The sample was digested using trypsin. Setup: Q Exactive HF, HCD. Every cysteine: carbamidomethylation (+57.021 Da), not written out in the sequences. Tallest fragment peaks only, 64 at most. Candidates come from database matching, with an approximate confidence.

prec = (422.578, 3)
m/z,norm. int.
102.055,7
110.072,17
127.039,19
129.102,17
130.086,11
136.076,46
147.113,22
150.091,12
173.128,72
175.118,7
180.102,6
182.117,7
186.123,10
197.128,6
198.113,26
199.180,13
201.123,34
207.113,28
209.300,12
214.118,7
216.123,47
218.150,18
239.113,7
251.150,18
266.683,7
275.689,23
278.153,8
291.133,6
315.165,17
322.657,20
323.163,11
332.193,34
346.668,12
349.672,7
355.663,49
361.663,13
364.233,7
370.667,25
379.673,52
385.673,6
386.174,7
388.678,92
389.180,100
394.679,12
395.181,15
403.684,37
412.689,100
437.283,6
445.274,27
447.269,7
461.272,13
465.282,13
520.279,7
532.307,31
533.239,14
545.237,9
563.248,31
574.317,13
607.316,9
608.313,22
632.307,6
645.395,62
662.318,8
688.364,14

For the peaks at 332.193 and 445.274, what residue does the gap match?
Taking the difference yields 113.081, in agreement with leucine or isoleucine (L/I), residue mass 113.084.

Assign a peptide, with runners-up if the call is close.
LLHTINEINAK (99%)

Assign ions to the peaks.
y1 +K = 147.113, y2 +A = 218.150, y3 +N = 332.193, y4 +I = 445.274, y5 +E = 574.317, y6 +N = 688.364, y9 2+ +HTI = 520.279, b3 +LLH = 364.233, b4 +T = 465.282, y1-H2O = 129.102, y1-NH3 = 130.086, y2-NH3 = 201.123, y3-NH3 = 315.165, b4-H2O = 447.269, a2 = 199.180, a4 = 437.283, Imm-E = 102.055, Imm-H = 110.072